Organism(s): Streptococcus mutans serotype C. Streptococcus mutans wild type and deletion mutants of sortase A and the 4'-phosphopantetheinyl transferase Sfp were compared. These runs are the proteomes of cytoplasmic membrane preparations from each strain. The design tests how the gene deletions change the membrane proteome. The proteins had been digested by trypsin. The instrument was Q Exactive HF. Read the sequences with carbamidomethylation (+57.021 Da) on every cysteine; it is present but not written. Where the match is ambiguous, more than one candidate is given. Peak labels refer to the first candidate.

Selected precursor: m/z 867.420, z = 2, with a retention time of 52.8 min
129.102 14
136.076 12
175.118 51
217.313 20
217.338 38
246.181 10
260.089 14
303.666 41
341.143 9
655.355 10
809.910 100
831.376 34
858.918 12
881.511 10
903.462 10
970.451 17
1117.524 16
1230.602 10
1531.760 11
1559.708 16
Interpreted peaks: y(1) +R = 175.118, y(7) = 831.376, y(14)^2 = 809.910, b(3) +DGS = 260.089, b(8) = 903.462, b(14) = 1559.708, y(8)-NH3 = 970.451, y(9)-NH3 = 1117.524, y(10)-NH3 = 1230.602, b(4)-H2O = 341.143, precursor-NH3^2 = 858.918
Likeliest peptide: DGSVQLFRPNMNAER
Conf.: 90%
Could also be: -
PTMs: none; Molecular formula: C72H116N24O24S; Monoisotopic mass: 1732.8315 Da; Bond coverage: 4 of 14; Protein: Branched-chain-amino-acid aminotransferase (IGS65_002285, A0AAX1K3V3); Protein's organism: Streptococcus mutans; Precursor neutral mass: 1732.825 Da